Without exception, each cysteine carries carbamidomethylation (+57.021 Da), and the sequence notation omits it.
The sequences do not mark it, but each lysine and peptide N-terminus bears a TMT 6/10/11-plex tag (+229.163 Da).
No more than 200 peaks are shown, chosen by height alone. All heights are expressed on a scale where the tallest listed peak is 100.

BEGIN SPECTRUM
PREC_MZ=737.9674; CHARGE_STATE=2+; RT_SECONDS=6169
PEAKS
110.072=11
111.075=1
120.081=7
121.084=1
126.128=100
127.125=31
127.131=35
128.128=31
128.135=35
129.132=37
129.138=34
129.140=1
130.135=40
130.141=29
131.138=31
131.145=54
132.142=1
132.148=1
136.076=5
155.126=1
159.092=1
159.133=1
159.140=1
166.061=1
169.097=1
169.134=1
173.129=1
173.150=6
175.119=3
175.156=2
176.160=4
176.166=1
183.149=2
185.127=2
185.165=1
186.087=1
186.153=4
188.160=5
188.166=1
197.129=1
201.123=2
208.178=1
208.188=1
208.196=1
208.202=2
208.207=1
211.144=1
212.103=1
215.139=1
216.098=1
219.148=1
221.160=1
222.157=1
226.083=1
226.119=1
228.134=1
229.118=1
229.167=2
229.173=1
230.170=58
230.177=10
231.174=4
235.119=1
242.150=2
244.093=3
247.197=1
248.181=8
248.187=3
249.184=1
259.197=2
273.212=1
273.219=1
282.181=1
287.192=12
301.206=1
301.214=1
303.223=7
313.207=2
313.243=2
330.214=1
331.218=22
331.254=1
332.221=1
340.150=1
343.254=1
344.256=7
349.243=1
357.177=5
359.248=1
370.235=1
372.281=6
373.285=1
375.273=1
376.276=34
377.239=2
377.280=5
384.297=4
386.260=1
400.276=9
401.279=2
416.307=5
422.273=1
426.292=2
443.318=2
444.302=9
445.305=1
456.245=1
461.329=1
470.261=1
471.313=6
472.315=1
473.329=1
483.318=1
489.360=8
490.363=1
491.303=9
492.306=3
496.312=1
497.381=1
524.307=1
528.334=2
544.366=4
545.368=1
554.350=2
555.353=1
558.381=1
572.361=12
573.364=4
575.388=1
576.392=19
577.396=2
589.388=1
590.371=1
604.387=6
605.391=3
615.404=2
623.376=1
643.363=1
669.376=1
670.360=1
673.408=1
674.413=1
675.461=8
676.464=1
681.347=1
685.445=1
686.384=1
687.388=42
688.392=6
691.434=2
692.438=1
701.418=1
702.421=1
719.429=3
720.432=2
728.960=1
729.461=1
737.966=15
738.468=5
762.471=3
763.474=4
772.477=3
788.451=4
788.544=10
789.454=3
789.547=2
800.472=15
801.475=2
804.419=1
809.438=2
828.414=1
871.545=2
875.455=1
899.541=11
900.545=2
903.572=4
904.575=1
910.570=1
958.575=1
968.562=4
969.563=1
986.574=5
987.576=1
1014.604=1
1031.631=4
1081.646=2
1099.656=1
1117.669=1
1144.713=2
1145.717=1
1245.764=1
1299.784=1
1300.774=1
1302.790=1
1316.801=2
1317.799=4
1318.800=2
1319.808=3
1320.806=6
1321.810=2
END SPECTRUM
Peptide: TIQDLVSLK - firm, 99%
Mods: only the fixed ones | Formula: C61[13C]8H121N13[15N]2O19 | Monoisotopic mass: 1473.9172 Da | Precursor error: +2.0 ppm | Matched intensity: 76% | Backbone bonds with an ion: 8 of 8 | Protein match: Translocation protein SEC63 homolog (SEC63, Q9UGP8) | Protein positions: 408-416 | Species: Homo sapiens
Peaks accounted for:
ion	m/z
reporter ion	126.128
whole tag	230.170
reporter ion	131.145
b_4	687.388
reporter ion	130.135
reporter ion	129.132
reporter ion	127.131
reporter ion	128.135
reporter ion	129.138
y_1	376.276
reporter ion	128.128
reporter ion	131.138
reporter ion	127.125
reporter ion	130.141
b_1	331.218
y_3	576.392
b_5	800.472
precursor^2	737.966
b_3	572.361
b_6	899.541
y_5	788.544
b_2	444.302
y_4	675.461
y_2	489.360
a_1	303.223
b_4 13C	688.392
IQD internal	357.177
b_7	986.574
a_2	416.307
y_1 13C	377.280
precursor^2 13C	738.468
y_7	1031.631
y_6	903.572
b_7-H2O	968.562
b_3 13C	573.364
a_3	544.366
whole tag 13C	231.174
a_5	772.477
QD internal	244.093
a_6	871.545
b_5 13C	801.475
b_3-H2O	554.350
y_8	1144.713
b_2-H2O	426.292
b_6 13C	900.545
y_3 13C	577.396
SL internal	201.123
b_8-H2O	1081.646
IQ internal	242.150
y_5 13C	789.547
y_7-NH3	1014.604
y_1-NH3	359.248
reporter ion 13C	132.148
y_3-H2O	558.381
b_4-H2O	669.376
b_3-H2O 13C	555.353
y_4 13C	676.464
reporter ion 13C	132.142
b_7 13C	987.576
b_4-NH3	670.360
y_6 13C	904.575
b_7-H2O 13C	969.563
precursor-H2O^2	728.960
DL internal	229.118
y_2 13C	490.363
a_7	958.575
QDLV internal	456.245
b_2 13C	445.305
b_8	1099.656
reporter ion	129.140
precursor-H2O^2 13C	729.461
b_1 13C	332.221
y_8 13C	1145.717
IQDL internal	470.261
a_3 13C	545.368
QD-CO internal	216.098
SL-CO internal	173.129
y_5-NH3^2	386.260

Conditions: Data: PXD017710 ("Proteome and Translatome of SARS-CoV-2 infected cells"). Biological source: Homo sapiens. The peptides result from digestion with trypsin. The instrument in this experiment was Q Exactive HF; ions were fragmented by HCD.